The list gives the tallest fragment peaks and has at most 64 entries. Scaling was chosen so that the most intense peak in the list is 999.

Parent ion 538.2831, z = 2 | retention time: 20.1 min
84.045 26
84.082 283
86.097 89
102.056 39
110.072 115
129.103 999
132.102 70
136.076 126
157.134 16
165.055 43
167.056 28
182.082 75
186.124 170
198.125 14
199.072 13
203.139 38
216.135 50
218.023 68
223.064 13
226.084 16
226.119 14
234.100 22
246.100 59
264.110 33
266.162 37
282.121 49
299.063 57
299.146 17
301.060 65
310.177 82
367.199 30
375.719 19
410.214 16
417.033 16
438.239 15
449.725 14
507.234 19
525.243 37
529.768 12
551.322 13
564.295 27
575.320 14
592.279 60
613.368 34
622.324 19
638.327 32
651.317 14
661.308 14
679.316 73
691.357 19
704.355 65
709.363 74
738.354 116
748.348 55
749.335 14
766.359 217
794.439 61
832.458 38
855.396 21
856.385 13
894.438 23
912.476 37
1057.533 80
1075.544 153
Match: GSHKDLAGKY, probability 0.99
PTMs: none
Bond coverage: 7 of 9
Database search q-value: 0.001
Protein match: COP9 signalosome complex subunit 4 (COPS4, Q9BT78)
Location: 17-26
Protein's organism: Homo sapiens
Neutral mass: 1074.552 Da
Residues the ladder does not order: G1-H3
Fragment ions: 84.082 -> K-17 immonium, 86.097 -> L/I immonium, 110.072 -> H immonium, 136.076 -> Y immonium, 182.082 -> y(1), 264.110 -> b(3)-18, 282.121 -> b(3), 310.177 -> y(2), 367.199 -> y(3), 410.214 -> b(4), 438.239 -> y(4), 507.234 -> b(5)-18, 525.243 -> b(5), 529.768 -> p-17(2+), 551.322 -> y(5), 638.327 -> b(6), 691.357 -> b(7)-18, 709.363 -> b(7), 794.439 -> y(7)

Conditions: This sample is of Homo sapiens origin. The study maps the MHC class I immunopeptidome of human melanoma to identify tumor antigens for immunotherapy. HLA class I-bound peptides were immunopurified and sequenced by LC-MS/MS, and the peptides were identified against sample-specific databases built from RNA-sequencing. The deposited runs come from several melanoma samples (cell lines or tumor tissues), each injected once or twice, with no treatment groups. Sample preparation did not include digestion with a protease. Mass spectrometer: orbitrap.